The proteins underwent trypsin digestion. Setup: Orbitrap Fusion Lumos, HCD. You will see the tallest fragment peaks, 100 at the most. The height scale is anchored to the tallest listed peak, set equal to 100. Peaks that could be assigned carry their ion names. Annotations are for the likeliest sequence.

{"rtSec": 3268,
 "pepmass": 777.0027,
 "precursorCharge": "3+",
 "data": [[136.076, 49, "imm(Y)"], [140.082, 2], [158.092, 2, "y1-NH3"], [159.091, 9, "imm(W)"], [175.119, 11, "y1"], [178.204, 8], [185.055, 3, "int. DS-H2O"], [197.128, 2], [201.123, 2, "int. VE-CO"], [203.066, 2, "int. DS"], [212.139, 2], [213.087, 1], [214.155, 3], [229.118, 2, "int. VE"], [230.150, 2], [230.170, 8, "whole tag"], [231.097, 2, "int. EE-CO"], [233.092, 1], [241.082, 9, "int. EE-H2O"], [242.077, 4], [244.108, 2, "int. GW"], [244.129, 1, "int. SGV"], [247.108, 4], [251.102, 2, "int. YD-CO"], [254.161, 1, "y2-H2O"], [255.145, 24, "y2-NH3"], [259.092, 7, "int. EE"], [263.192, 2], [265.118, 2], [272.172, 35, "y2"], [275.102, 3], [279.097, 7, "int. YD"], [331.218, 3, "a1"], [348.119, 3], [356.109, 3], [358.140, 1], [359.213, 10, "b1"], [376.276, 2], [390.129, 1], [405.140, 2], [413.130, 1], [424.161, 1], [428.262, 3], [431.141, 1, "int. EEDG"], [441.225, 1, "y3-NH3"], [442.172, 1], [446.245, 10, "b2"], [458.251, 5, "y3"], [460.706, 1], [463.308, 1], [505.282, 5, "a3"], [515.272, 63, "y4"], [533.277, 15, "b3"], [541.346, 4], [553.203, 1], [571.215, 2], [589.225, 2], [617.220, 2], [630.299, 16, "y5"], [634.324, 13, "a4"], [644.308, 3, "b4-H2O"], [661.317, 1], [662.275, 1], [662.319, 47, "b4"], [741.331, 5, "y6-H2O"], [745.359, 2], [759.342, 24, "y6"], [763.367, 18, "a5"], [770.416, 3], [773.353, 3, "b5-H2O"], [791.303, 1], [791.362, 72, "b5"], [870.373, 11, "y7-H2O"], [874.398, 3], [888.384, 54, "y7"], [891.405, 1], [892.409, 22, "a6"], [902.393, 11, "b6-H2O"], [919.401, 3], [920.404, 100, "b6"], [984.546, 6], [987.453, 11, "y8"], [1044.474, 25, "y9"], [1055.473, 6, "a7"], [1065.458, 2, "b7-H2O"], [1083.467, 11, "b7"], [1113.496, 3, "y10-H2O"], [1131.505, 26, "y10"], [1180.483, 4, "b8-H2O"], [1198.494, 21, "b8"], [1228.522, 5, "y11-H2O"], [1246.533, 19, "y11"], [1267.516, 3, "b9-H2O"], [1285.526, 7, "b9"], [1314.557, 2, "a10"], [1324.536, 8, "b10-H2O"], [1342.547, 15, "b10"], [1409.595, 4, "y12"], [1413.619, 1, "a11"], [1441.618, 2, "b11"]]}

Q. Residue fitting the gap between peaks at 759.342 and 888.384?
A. Delta = 129.042; match: glutamate (E) (residue mass 129.043).

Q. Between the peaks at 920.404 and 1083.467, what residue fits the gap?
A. Gap: 163.063 | Match: tyrosine (Y) | Residue mass: 163.063

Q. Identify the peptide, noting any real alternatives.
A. [+229.1629]-ESSEEEYDSGVEEDGWPR (very strong, 99%)

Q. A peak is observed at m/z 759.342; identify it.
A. For m/z 759.342, the assignment is y6: the last 6 residues (EDGWPR), charge 1+.

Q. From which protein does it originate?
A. ATP-dependent clpX-like chaperone, mitochondrial (Clpx, Q9JHS4), residues 610 to 627.

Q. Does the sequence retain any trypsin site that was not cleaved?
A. Missed sites: 0.